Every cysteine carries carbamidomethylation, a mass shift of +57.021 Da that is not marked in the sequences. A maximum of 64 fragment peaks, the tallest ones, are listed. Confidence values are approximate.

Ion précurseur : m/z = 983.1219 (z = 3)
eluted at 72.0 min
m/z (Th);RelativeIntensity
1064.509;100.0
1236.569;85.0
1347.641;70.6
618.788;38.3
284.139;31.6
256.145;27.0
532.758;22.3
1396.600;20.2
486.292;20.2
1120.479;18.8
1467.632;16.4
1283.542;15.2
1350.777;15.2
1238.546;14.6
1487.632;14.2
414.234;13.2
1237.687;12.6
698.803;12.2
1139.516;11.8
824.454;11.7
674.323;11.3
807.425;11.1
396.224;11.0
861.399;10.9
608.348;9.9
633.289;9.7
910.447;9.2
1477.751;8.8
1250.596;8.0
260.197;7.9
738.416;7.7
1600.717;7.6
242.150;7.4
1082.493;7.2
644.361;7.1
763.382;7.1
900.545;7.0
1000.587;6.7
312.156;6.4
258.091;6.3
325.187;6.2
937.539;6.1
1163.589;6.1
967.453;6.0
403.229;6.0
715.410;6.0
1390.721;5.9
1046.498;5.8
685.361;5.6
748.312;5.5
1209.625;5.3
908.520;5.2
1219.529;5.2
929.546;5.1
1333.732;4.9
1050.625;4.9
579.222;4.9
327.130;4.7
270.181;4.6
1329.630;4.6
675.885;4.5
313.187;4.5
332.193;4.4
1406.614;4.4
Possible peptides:
- DPVTGYDLSGDYFGLPWPCYGTPELK (very high)
Elemental formula: C137H191N29O42S; Calculated monoisotopic mass: 2946.3422 Da; Matched intensity: 50%; Measured neutral mass: 2946.344 Da; Stretches of unproven order: D1-V3, T4-Y6, S9-D11, F13-G14, G21-T22, P23-E24, L25-K26
Peak labels: 256.15 PW-CO internal; 258.09 PC internal; 260.20 y2; 284.14 PW internal; 312.16 b3; 486.29 y4; 532.76 y9++; 579.22 PCYGT internal; 633.29 b6; 644.36 y6; 674.32 y11++; 748.31 b7; 807.43 y7; 861.40 b8; 967.45 y8; 1046.50 y9-H2O; 1064.51 y9; 1120.48 b11; 1250.60 y10; 1283.54 b12; 1329.63 y11-H2O; 1347.64 y11; 1487.63 b14; 1600.72 b15

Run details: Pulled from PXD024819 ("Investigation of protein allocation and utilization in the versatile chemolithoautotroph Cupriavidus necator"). The specimen is from Cupriavidus necator H16. Conditions of this sample: strain: H16 (DSM 428); genome: GCA_000009285.2; material: whole cells; setting: chemostat steady state; medium: minimal medium, ammonium limitation (fructose carbon source); dilution rate: 0.25 per hour. The protease used was trypsin. Which instrument and fragmentation? Q Exactive HF and HCD.